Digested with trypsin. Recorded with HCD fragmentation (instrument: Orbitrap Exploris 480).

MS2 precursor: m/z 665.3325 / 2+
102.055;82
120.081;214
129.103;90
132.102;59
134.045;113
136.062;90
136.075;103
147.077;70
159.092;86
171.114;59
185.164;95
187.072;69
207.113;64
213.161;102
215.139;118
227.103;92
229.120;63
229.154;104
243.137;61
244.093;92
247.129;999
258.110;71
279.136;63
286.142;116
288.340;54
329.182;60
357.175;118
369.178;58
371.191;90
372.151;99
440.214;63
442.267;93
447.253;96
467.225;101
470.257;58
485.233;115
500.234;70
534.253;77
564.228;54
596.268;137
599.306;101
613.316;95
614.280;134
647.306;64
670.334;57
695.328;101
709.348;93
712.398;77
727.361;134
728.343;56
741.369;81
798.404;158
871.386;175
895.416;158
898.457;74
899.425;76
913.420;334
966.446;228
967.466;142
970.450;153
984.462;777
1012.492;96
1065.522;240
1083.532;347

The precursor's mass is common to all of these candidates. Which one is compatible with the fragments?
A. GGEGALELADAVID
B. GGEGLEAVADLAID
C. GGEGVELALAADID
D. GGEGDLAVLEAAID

Final answer: A, GGEGALELADAVID. Counting the matched b and y ions gives 11 for A, 7 for B, 4 for C and 5 for D.

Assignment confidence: 0.99
Peak identities:
  247.129 y2
  984.462 b11
  1083.532 b12
  913.420 b10
  1065.522 b12-H2O
  966.446 b11-H2O
  798.404 b9
  895.416 b10-H2O
  596.268 b7-H2O
  614.280 b7
  727.361 b8
  357.175 int ADAV
  286.142 int DAV
  485.233 b6
  134.045 y1
  213.161 int VI
  467.225 b6-H2O
  372.151 b5
  185.164 int VI-CO
  709.348 b8-H2O
  244.093 b3
  371.191 int EGAL
  102.055 imm E
  258.110 int EGA
  187.072 int GE
  229.120 y2-H2O
  171.114 int AV